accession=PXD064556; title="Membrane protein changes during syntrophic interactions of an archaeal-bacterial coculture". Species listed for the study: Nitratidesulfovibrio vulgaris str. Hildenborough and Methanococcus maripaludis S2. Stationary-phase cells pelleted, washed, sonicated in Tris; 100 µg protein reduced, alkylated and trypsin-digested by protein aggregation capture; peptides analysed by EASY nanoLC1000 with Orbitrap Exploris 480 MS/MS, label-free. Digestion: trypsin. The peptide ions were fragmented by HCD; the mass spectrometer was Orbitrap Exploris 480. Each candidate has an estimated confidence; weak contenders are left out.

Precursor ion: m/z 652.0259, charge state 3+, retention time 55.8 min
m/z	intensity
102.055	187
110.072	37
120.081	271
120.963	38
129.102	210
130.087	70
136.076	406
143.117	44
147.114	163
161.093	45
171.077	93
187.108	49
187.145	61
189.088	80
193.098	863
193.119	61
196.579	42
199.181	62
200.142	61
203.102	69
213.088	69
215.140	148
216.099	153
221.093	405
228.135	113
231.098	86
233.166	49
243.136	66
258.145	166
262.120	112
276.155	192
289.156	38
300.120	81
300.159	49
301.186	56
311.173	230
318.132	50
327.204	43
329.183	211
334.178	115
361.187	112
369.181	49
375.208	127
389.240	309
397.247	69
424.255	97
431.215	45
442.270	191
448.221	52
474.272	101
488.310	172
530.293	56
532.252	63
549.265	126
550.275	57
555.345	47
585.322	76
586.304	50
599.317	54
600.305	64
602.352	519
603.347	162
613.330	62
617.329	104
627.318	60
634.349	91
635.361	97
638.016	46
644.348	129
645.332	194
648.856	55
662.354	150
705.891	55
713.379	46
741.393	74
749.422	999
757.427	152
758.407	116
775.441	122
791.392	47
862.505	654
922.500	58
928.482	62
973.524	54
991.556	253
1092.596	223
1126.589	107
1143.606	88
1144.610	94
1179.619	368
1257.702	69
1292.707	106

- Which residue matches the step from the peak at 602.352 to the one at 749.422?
  Taking the difference yields 147.070, in agreement with phenylalanine (F), residue mass 147.068.

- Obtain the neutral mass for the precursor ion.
  1953.056 Da, where the mass equals 3 times (m/z − 1.00728).

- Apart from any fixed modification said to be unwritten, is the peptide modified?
  No, none.

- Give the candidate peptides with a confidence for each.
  {"GYLNTLISTELFNVLEK": "very high, 99%"}

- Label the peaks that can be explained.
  [(102.055, "immonium E"), (120.081, "immonium F"), (129.102, "y1-H2O"), (130.087, "y1-NH3"), (136.076, "immonium Y"), (147.114, "y1"), (161.093, "int(ST-CO)"), (171.077, "int(ST-H2O)"), (187.145, "int(TL-CO)"), (189.088, "int(ST)"), (193.098, "a2"), (200.142, "int(LN-CO)"), (203.102, "int(TE-CO)"), (213.088, "int(TE-H2O)"), (215.140, "int(TL)"), (216.099, "int(NT)"), (221.093, "b2"), (228.135, "int(LN)"), (231.098, "int(TE)"), (243.136, "int(EL)"), (258.145, "y2-H2O"), (262.120, "int(FN)"), (276.155, "y2"), (300.120, "int(STE-H2O)"), (311.173, "int(LNT-H2O)"), (318.132, "int(STE)"), (327.204, "int(NVL)"), (329.183, "int(LNT)"), (334.178, "b3"), (361.187, "int(FNV)"), (375.208, "y6(2+)"), (389.240, "y3"), (431.215, "int(ISTE)"), (442.270, "int(LNTL)"), (448.221, "b4"), (474.272, "int(LFNV)"), (488.310, "y4"), (549.265, "b5"), (585.322, "y5-NH3"), (602.352, "y5"), (644.348, "b6-H2O"), (645.332, "b6-NH3"), (662.354, "b6"), (749.422, "y6"), (757.427, "b7-H2O"), (758.407, "b7-NH3"), (775.441, "b7"), (862.505, "y7"), (973.524, "y8-H2O"), (991.556, "y8"), (1092.596, "y9"), (1179.619, "y10"), (1292.707, "y11")]

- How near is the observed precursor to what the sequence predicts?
  A theoretical m/z of 652.0226 puts the error at +5.1 ppm.

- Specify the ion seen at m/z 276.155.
  Peak m/z 276.155 -> y2: the last 2 residues (EK), charge 1+.

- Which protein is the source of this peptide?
  Phosphoribosylaminoimidazole-succinocarboxamide synthase (purC, Q6LZT3, Methanococcus maripaludis), residues 56 to 72.

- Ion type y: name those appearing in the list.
  y1, y2, y3, y4, y5, y6, y7, y8, y9, y10 and y11.